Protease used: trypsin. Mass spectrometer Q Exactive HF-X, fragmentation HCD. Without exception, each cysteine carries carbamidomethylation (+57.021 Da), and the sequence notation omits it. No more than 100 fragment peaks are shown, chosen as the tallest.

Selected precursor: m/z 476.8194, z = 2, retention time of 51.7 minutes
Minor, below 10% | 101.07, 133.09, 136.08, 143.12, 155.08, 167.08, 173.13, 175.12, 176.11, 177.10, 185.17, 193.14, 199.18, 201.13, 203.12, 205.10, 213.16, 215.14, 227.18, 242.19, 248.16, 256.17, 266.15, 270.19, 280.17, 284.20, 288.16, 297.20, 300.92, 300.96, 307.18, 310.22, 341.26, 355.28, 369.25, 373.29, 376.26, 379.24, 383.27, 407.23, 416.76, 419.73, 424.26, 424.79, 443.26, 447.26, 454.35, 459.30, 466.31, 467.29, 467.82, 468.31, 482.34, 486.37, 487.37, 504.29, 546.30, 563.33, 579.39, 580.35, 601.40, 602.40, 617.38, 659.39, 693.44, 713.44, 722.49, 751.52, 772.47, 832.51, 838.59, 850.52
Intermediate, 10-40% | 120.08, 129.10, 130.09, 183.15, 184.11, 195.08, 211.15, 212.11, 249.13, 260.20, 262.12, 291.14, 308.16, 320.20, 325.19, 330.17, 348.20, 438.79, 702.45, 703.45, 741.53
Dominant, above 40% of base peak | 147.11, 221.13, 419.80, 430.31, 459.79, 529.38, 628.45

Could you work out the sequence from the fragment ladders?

The precursor m/z of 476.8194 at charge 2+ translates to a neutral mass of 951.624 Da.

Start at 19.018 (water plus a proton) and follow the y series from the C-terminus:
y1 147.11: +128.09 = K
y2 260.20: +113.09 = L/I
y3 373.29: +113.09 = L/I
y4 430.31: +57.02 = G
y5 529.38: +99.07 = V
y6 628.45: +99.07 = V
y7 741.53: +113.08 = L/I
y8 838.59: +97.06 = P
Last y -> MH+ (whole peptide): 114.04 = N

b ladder from the N-terminus, baseline proton = 1.007:
b2 212.11: +211.10 = a gap, perhaps N + P
b3 325.19: +113.08 = L/I
b4 424.26: +99.07 = V
b? 580.35: +156.09 = a gap, perhaps R, or G + V
b? 693.44: +113.09 = L/I
How far from the last b ion to MH+ minus water? 241.18 = a gap, perhaps K + L/I

Answer: the peptide is NPLVVGILK, with calculated mass 951.612 Da. These steps cannot tell L from I.

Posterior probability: 99%
Fragment annotation:
mz,ion
129.10,y(1)-H2O
130.09,y(1)-NH3
147.11,y(1)
183.15,int PL-CO
184.11,a(2)
185.17,int LV-CO
195.08,b(2)-NH3
199.18,int IL-CO
211.15,int PL
212.11,b(2)
213.16,int LV
227.18,int IL
242.19,y(2)-H2O
256.17,int VVG
260.20,y(2)
270.19,int VGI
284.20,int GIL
297.20,a(3)
307.18,b(3)-H2O
308.16,b(3)-NH3
310.22,int PLV
325.19,b(3)
355.28,y(3)-H2O
369.25,int LVVG
373.29,y(3)
383.27,int VGIL
407.23,b(4)-NH3
419.80,y(8)^2+
424.26,b(4)
430.31,y(4)
466.31,int PLVVG
467.82,p-H2O^2+
468.31,p-NH3^2+
529.38,y(5)
563.33,b(6)-NH3
579.39,int PLVVGI
580.35,b(6)
628.45,y(6)
693.44,b(7)
741.53,y(7)
838.59,y(8)